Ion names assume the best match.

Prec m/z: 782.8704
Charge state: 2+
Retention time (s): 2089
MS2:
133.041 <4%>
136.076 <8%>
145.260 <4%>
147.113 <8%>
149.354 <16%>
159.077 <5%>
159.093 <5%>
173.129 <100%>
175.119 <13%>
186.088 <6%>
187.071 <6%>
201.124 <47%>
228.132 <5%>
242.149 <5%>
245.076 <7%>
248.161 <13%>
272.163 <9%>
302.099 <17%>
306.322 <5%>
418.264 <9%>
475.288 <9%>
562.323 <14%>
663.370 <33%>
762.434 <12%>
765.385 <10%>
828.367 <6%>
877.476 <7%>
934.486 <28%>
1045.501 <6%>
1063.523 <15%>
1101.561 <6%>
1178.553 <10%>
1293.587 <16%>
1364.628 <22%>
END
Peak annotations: 173.129: a2, 201.124: b2, 934.486: y8, 1364.628: y12, 302.099: internal ADD, 1293.587: y11, 1063.523: y9, 1178.553: y10, 272.163: b3, 147.113: y1, 245.076: internal DE, 187.071: internal AD, 159.077: internal SA
Match: ISADDELSVEDLMK
Match probability: 85%
Molecular formula: C65H109N15O27S | Error: -4.8 ppm | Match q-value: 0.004 | Termini: one end was not made by the enzyme | Residues whose order the peaks leave open: I1-S2, L7-M13

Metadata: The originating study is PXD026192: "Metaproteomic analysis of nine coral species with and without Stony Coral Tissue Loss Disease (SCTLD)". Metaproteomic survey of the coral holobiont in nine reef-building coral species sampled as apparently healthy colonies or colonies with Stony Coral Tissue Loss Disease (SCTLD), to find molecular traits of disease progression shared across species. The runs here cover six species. The sample: organism: Pseudodiploria clivosa; material: coral nubbin (tissue with skeleton). Protease: trypsin. For these measurements the instrument was Orbitrap Fusion Lumos.